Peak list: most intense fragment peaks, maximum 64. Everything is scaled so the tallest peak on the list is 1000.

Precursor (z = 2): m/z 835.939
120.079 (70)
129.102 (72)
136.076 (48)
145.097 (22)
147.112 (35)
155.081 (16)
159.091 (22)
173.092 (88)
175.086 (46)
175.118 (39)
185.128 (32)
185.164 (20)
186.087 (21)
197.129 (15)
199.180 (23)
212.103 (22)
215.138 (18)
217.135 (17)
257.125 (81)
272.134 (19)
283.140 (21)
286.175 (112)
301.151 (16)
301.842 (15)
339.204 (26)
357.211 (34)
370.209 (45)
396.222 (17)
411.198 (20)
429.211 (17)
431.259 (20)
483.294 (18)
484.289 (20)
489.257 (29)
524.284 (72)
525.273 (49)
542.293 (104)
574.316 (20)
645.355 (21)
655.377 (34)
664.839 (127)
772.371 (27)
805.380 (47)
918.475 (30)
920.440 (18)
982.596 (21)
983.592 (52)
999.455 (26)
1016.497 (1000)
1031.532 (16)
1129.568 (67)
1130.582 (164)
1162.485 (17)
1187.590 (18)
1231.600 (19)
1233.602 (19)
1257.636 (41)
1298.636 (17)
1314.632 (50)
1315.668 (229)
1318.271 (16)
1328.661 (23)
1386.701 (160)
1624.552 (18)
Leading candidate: TAIAGQIPGFC(cam)ALVD(-h2o)R
Confidence in the match: good
Other contenders: none
Calculated mass: 1669.8610 Da; Explained intensity: 56%; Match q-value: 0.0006; Source protein: Protein phosphatase PP2A regulatory subunit A (SMACR_01919, A0A8S8ZHQ9); Organism: Sordaria macrospora; Observed mass: 1669.863 Da; Order taken from the database: T1-A2, P8-A12, L13-V14
Fragment annotation:
120.079 (70) F immonium
129.102 (72) unassigned
136.076 (48) unassigned
145.097 (22) a2
147.112 (35) unassigned
155.081 (16) b2-H2O
159.091 (22) unassigned
173.092 (88) b2
175.086 (46) unassigned
175.118 (39) y1
185.128 (32) int(AI)
185.164 (20) unassigned
186.087 (21) int(GQ)
197.129 (15) unassigned
199.180 (23) unassigned
212.103 (22) unassigned
215.138 (18) unassigned
217.135 (17) unassigned
257.125 (81) int(AGQ)
272.134 (19) y2
283.140 (21) unassigned
286.175 (112) b3
301.151 (16) unassigned
301.842 (15) unassigned
339.204 (26) b4-H2O
357.211 (34) b4
370.209 (45) int(IAGQ)
396.222 (17) b5-H2O
411.198 (20) unassigned
429.211 (17) unassigned
431.259 (20) unassigned
483.294 (18) unassigned
484.289 (20) y4
489.257 (29) unassigned
524.284 (72) b6-H2O
525.273 (49) b6-NH3
542.293 (104) b6
574.316 (20) unassigned
645.355 (21) unassigned
655.377 (34) b7
664.839 (127) unassigned
772.371 (27) unassigned
805.380 (47) unassigned
918.475 (30) unassigned
920.440 (18) unassigned
982.596 (21) unassigned
983.592 (52) unassigned
999.455 (26) y9-NH3
1016.497 (1000) y9
1031.532 (16) unassigned
1129.568 (67) y10
1130.582 (164) unassigned
1162.485 (17) unassigned
1187.590 (18) b12
1231.600 (19) unassigned
1233.602 (19) unassigned
1257.636 (41) y11
1298.636 (17) unassigned
1314.632 (50) unassigned
1315.668 (229) unassigned
1318.271 (16) unassigned
1328.661 (23) unassigned
1386.701 (160) unassigned
1624.552 (18) unassigned

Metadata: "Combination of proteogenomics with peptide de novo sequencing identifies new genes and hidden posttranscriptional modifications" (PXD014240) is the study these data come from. Derived from Sordaria macrospora. Sample conditions: strain: R19027 (wild type); genotype: wild type; genome: PRJNA391581; material: mycelium; time: 7 days; medium: BMM liquid medium; method: trypsin digestion, pH 8. enzyme=trypsin.